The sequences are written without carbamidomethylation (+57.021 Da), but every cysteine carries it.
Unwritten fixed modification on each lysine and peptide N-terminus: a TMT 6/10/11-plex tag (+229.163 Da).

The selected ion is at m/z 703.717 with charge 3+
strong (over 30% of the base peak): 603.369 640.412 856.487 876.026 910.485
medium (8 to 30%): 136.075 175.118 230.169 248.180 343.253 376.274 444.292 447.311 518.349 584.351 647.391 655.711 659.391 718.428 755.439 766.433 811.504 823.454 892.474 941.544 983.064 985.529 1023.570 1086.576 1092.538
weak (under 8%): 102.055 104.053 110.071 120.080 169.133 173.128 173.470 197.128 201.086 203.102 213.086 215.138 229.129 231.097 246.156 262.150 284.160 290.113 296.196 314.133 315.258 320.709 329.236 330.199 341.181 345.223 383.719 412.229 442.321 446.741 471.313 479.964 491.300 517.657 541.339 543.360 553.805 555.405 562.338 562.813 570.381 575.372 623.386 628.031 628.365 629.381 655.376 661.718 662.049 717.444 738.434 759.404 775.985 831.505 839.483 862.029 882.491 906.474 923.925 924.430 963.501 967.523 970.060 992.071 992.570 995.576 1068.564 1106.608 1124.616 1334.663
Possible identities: {"IPYYGSLTETDPVVVAR": 0.99}
Mods: only the fixed ones
Elemental formula: C94[13C]4H154N21[15N]O29
Theoretical neutral mass: 2108.1357 Da
Share of listed intensity explained: 58%
Bond coverage: 15 of 16
Taxon: Chaetomium thermophilum
Precursor neutral mass: 2108.129 Da
Order taken from the database: P2-Y3
Peaks accounted for: imm(E) at 102.055 | imm(Y) at 136.075 | internal PV-CO at 169.133 | y1 at 175.118 | internal PV at 197.128 | internal TE-CO at 203.102 | internal DP at 213.086 | internal LT at 215.138 | y2-NH3 at 229.129 | intact tag at 230.169 | internal TE at 231.097 | y2 at 246.156 | internal PVV at 296.196 | internal TDP at 314.133 | a1 at 315.258 | y6 2+ at 320.709 | b1 at 343.253 | y3 at 345.223 | y4 at 444.292 | y5 at 543.360 | a3 at 575.372 | b3 at 603.369 | y6-NH3 at 623.386 | y6 at 640.412 | a4 at 738.434 | y7 at 755.439 | b4 at 766.433 | b5 at 823.454 | y8 at 856.487 | a6 at 882.491 | b6-H2O at 892.474 | b6 at 910.485 | y9-H2O at 967.523 | y9 at 985.529 | a7 at 995.576 | b7 at 1023.570 | y10-H2O at 1068.564 | y10 at 1086.576 | b8-H2O at 1106.608 | b8 at 1124.616

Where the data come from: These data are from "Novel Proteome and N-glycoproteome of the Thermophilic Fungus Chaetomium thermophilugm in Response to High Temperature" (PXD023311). The sample was sourced from Thermochaetoides thermophila. Enzyme: trypsin. Mass spectrometer: Q Exactive Plus. Fragmentation method: HCD.